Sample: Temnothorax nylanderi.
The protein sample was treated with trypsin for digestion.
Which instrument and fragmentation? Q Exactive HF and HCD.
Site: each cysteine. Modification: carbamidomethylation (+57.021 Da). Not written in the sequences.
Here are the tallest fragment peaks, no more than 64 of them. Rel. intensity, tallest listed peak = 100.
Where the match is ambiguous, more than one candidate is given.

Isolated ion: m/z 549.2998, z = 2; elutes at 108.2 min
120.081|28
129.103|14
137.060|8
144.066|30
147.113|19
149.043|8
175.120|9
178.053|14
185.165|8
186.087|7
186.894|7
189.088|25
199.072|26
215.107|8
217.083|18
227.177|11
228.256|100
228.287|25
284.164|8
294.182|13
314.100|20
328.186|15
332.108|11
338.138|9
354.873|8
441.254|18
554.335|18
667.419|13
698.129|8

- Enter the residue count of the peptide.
  Length: 9 residues.

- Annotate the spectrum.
  120.081 F immonium
129.103 y1-18
147.113 y1
189.088 a2
199.072 b2-18
217.083 b2
227.177 internal LL
294.182 y2
314.100 b3-18
328.186 internal DVL
332.108 b3
441.254 y3
554.335 y4
667.419 y5

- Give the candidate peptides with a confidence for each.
  DTDVLLFFK
Estimated confidence: almost certain
Other contenders: none

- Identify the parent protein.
  Ubiquitin carboxyl-terminal hydrolase 7 (LOC112465956, A0A6J1R9D8, Temnothorax curvispinosus), residues 826 to 834; the same sequence is also encoded elsewhere (other genes: 1).

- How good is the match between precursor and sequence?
  The theoretical value, m/z 549.2975, yields a relative error of +4.2 ppm.

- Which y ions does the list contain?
  y1, y2, y3, y4 and y5.